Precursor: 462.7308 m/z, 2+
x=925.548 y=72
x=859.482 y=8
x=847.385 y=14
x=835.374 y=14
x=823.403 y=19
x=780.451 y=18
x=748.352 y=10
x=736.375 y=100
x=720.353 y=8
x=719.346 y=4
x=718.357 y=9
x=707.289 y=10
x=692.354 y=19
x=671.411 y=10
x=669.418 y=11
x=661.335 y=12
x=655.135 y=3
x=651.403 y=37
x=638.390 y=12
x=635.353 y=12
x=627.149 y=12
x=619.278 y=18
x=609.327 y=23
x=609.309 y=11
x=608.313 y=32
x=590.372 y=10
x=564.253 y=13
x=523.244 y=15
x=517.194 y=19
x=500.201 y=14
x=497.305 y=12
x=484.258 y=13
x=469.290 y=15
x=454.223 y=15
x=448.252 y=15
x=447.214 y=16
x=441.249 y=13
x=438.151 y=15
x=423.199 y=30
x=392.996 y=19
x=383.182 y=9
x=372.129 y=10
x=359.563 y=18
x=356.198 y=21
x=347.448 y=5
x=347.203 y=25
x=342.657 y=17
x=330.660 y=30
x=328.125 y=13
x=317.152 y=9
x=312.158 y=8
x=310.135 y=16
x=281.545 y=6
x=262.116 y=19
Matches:
1. TSQFNTAR | 99%
Molecular formula: C38H61N13O14
Precursor mass error: +1.0 ppm
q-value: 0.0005
Protein match: GDP-mannose 4,6-dehydratase (gmd, Q57EK3)
Residues: 36-43
Taxon: Brucella abortus
Identified fragments: y3 = 347.20, y5 = 608.31, y6 = 736.38, y7 = 823.40, y6-H2O = 718.36, y6-NH3 = 719.35, precursor-NH3²⁺ = 454.22

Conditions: Source species: Brucella abortus. Recorded for this sample: material: cell lysate; extract: Strep-tag affinity pull-down of MpcA (MagStrep XT beads). The peptides come from proteins digested with trypsin. Note that the instrument was timsTOF Pro.